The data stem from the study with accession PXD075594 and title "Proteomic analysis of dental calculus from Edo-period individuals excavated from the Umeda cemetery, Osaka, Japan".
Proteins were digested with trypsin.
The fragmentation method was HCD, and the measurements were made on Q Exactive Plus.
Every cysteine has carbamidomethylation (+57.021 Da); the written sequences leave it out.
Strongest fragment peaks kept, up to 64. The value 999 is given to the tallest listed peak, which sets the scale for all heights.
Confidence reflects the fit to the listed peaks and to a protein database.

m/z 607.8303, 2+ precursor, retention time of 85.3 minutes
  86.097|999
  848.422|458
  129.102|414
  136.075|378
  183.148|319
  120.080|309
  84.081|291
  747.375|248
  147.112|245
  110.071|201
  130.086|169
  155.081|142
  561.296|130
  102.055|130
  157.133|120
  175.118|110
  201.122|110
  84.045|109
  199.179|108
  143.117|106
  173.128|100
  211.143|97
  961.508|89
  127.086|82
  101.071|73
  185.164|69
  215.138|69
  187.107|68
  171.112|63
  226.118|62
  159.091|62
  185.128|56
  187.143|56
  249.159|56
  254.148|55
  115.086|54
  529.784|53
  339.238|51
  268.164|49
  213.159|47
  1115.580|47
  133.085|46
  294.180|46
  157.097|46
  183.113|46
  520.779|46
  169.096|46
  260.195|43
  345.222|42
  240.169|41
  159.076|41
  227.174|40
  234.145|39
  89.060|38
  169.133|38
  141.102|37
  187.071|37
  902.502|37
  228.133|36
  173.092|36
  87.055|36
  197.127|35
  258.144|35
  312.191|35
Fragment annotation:
84.05: immonium E-H2O
86.10: immonium L/I
102.06: immonium E
129.10: a2
157.10: b2
159.09: immonium W
175.12: y1
254.15: b3
268.16: internal GPI
294.18: internal PIT-H2O
312.19: internal PIT
345.22: y3
520.78: y9-H2O++
529.78: y9++
561.30: y5
747.38: y6
848.42: y7
961.51: y8
1115.58: y10
Peptide: VGPITWSEGIR
ID confidence: near certain
Mods: none
Elemental formula: C55H87N15O16
Calculated monoisotopic mass: 1213.6455 Da
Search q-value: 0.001
Stretches of unproven order: S7-E8, G9-I10